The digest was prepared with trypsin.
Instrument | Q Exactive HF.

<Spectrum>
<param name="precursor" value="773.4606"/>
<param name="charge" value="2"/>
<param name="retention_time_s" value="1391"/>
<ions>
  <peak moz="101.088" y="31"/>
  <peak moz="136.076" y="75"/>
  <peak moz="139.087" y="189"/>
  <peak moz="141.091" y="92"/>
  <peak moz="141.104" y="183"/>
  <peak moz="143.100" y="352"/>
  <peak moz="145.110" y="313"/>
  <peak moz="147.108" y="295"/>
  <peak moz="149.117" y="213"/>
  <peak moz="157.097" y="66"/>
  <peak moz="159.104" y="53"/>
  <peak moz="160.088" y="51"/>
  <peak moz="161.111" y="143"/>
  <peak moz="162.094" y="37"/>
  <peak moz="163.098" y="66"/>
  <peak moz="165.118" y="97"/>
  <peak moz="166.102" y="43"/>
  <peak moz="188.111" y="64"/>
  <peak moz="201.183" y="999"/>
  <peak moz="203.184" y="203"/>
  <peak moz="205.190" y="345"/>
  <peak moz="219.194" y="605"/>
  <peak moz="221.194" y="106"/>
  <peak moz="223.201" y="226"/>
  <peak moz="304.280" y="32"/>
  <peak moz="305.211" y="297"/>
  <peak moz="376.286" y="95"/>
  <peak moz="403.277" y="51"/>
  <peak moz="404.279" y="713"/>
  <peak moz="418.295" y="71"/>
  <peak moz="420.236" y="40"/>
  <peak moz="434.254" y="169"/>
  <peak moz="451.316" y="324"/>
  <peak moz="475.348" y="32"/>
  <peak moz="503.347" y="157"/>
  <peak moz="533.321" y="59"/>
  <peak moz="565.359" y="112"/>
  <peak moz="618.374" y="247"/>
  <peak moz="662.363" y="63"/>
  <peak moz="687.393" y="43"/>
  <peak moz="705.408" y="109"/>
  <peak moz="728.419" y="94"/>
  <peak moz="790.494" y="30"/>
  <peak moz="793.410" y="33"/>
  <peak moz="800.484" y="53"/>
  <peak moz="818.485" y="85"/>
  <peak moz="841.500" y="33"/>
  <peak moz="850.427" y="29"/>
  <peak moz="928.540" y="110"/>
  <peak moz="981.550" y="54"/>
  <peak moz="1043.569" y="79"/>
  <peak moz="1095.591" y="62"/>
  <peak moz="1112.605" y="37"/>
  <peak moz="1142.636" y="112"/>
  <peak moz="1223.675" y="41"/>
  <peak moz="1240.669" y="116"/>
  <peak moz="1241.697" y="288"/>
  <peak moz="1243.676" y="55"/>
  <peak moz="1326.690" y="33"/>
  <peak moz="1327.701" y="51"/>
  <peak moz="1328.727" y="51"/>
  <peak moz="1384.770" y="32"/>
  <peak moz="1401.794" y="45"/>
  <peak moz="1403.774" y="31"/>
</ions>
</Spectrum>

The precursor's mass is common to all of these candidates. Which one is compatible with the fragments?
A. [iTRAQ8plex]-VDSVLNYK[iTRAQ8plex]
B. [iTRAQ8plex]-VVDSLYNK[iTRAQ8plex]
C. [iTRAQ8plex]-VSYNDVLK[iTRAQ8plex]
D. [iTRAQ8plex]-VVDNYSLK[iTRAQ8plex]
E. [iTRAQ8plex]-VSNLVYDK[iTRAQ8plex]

Chosen: B ([iTRAQ8plex]-VVDSLYNK[iTRAQ8plex]).

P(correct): 99%
Fragment assignments: 451.316 y1 | 565.359 y2 | 728.419 y3 | 841.500 y4 | 928.540 y5 | 1043.569 y6 | 1142.636 y7 | 404.279 b1 | 503.347 b2 | 618.374 b3 | 705.408 b4 | 818.485 b5 | 981.550 b6 | 1095.591 b7 | 687.393 b4-H2O | 800.484 b5-H2O | 376.286 a1 | 475.348 a2 | 790.494 a5 | 136.076 imm. Y | 305.211 intact tag